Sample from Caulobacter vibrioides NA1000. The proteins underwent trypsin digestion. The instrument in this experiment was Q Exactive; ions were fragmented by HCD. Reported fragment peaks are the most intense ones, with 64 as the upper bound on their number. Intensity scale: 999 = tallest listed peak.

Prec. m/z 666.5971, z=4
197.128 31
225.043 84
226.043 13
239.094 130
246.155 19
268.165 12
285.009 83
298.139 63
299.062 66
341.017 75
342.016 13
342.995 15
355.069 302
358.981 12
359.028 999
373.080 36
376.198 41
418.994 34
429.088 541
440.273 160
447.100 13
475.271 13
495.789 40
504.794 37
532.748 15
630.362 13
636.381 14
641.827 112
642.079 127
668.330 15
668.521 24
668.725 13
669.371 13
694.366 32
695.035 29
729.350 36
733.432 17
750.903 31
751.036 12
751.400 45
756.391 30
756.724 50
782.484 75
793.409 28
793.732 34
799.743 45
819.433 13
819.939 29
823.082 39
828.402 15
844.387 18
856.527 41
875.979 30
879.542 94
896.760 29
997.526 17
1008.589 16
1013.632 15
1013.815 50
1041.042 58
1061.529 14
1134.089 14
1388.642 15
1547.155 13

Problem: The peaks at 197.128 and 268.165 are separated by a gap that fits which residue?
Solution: The two peaks differ by 71.037; this matches alanine (A), residue mass 71.037.

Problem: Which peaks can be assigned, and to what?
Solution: y7 = 782.48 | y8 +P = 879.54 | y8++ = 440.27 | y9 +E = 1008.59 | y9++ = 504.79 | y12++ +TLD = 669.37 | y13++ +Y = 750.90 | y14++ +H = 819.43 | y15++ +L = 875.98 | y17++ +GW = 997.53 | y18++ +S = 1041.04 | y18+++ = 694.37 | y19++ +W = 1134.09 | y19+++ = 756.39 | y21+++ +AE = 823.08 | y22++++ +P = 641.83 | b2 +VP = 197.13 | b3 +A = 268.17 | b14++ = 828.40 | y9-H2O++ = 495.79 | y22++++ isotope = 642.08 | y13++ isotope = 751.40 | y19+++ isotope = 756.72

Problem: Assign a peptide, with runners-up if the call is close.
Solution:
#1 VPAEWSGWLHYTLDEPPTRAPLK 99%